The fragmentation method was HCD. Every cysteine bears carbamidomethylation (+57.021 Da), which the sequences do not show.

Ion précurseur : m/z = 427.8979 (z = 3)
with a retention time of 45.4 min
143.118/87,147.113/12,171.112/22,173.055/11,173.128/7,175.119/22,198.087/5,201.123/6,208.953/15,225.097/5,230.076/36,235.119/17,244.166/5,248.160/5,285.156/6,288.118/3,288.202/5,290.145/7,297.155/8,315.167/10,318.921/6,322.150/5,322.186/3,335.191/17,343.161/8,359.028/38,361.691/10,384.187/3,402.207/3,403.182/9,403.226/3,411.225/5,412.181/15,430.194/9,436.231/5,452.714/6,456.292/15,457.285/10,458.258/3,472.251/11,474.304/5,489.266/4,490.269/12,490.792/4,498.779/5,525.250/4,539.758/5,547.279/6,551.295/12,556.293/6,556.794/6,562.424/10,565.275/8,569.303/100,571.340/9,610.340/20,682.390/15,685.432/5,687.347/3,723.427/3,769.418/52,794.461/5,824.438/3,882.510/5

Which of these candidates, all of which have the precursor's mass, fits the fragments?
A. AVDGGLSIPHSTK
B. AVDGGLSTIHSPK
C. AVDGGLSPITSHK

It's A: AVDGGLSIPHSTK. b and y ions that find a matching peak: 13 for A, 9 for B and 9 for C.

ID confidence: 99%
Assignments: 569.303: y5, 143.118: a2, 769.418: y7, 230.076: internal DGG, 171.112: b2, 335.191: y3, 235.119: internal PH, 682.390: y6, 551.295: y5-H2O, 147.113: y1, 472.251: y4, 173.055: internal DG, 315.167: a4, 343.161: b4, 173.128: internal LS-CO, 547.279: y11-H2O++, 201.123: internal LS, 556.794: y11++ isotope, 285.156: y5++, 556.293: y11++, 882.510: y8, 498.779: y10++, 248.160: y2, 322.150: internal PHS, 225.097: internal HS